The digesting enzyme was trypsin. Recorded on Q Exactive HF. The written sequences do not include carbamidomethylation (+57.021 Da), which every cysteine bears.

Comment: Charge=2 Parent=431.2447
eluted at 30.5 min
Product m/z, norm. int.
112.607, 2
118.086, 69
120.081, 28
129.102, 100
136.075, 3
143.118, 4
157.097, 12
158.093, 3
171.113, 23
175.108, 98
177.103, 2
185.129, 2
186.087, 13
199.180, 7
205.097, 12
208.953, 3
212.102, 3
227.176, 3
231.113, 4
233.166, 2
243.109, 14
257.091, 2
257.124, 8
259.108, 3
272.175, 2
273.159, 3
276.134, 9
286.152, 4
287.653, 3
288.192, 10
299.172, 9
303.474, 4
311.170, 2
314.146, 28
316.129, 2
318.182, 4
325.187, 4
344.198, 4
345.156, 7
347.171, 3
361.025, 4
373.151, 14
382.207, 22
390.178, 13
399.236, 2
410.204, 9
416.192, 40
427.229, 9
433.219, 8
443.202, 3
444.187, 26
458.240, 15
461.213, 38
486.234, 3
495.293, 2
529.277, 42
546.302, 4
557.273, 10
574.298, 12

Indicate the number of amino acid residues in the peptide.
Peptide length = 9 residues.

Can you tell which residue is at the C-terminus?
Valine (V).

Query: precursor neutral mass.
860.475 Da, the result of (m/z minus 1.00728) times 2.

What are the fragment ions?
y1 (118.086), y2 (175.108), y3 (288.192), b2 (205.097), b3 (276.134), b4 (390.178), b5 (461.213), b6 (574.298), y2-H2O (157.097), b4-NH3 (373.151), b5-H2O (443.202), b5-NH3 (444.187), b6-NH3 (557.273), a2 (177.103), a5 (433.219), a6 (546.302), internal-LG-CO (143.118), internal-AN-CO (158.093), internal-LG (171.113), internal-AI (185.129), internal-AN (186.087), internal-IL-CO (199.180), internal-IL (227.176), internal-GAN (243.109), internal-ANA (257.124), internal-NAI (299.172), internal-GANA (314.146), imm. F (120.081)

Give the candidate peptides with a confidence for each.
FGANAILGV (0.99)

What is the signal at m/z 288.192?
The peak at m/z 288.192 is the ion y3, which here means the last 3 residues (LGV), charge 1+.

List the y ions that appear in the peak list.
y1, y2 and y3.